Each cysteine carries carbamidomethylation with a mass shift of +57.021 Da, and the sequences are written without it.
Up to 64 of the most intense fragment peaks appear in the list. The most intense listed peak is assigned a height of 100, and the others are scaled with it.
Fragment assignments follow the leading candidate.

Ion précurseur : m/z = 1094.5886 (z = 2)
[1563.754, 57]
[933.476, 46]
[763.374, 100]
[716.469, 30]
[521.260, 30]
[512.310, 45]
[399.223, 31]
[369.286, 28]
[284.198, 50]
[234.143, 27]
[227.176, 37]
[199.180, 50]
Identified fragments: 199.18 a2, 227.18 b2, 234.14 y2, 284.20 b3, 399.22 internal IGID, 512.31 b5, 521.26 y5, 763.37 y7, 933.48 y9
Call: IIGIDLGTTNSAVAVLEGTESK
Confidence in the match: high
Could also be: none
Modified residues: none; Chemical formula: C94H162N24O35; Calculated monoisotopic mass: 2187.1634 Da; Intensity explained: 79%; Bonds covered: 7 of 21; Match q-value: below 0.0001; Source protein: Chaperone protein DnaK (dnaK, O06942); Neutral mass: 2187.163 Da; Residues whose order the peaks leave open: I4-D5, L6-V13, A14-V15, L16-E17, G18-E20, S21-K22

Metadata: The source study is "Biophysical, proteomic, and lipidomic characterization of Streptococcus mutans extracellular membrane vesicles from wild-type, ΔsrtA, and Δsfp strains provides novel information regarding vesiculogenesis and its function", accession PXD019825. In terms of species, the sample is from Streptococcus mutans serotype C. Experimental condition: material: cytoplasmic membrane; medium: Terleckyj defined medium; genotype: sfp deletion. Proteins were digested with trypsin. Acquired on Q Exactive HF.